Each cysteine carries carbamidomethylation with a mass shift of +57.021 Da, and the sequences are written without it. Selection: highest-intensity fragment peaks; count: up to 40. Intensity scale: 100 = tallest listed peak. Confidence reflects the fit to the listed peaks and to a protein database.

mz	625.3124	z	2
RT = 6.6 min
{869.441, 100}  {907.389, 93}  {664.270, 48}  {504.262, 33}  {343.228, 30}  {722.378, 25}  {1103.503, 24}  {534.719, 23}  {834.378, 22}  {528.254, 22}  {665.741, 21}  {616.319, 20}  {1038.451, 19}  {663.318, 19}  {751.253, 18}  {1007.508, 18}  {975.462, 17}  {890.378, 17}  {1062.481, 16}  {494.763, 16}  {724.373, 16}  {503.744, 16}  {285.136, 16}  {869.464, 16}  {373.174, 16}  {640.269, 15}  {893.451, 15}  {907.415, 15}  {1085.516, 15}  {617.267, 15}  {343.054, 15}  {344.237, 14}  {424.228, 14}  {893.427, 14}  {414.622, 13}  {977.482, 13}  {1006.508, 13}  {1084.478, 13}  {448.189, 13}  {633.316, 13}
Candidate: GSVHFYTDPVK (confident)
Mods: none
Theoretical neutral mass: 1248.6139 Da
Mass error: -2.9 ppm
Intensity explained: 40%
Backbone bonds with an ion: 5 of 10
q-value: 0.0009
Observed mass: 1248.610 Da
Matched peaks: y3 = 343.228 | y8²⁺ = 503.744 | b5 = 528.254 | parent-H2O²⁺ = 616.319 | y6 = 722.378 | y7 = 869.441 | b8 = 907.389 | y8 = 1006.508 | b10-H2O = 1085.516 | b10 = 1103.503

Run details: In terms of species, the sample is from Mus musculus. Conditions of this sample: material: sperm; genotype: wild type; extract: urea lysate, trypsin digest. Digestion: trypsin. Measurements were performed with timsTOF Pro as the instrument.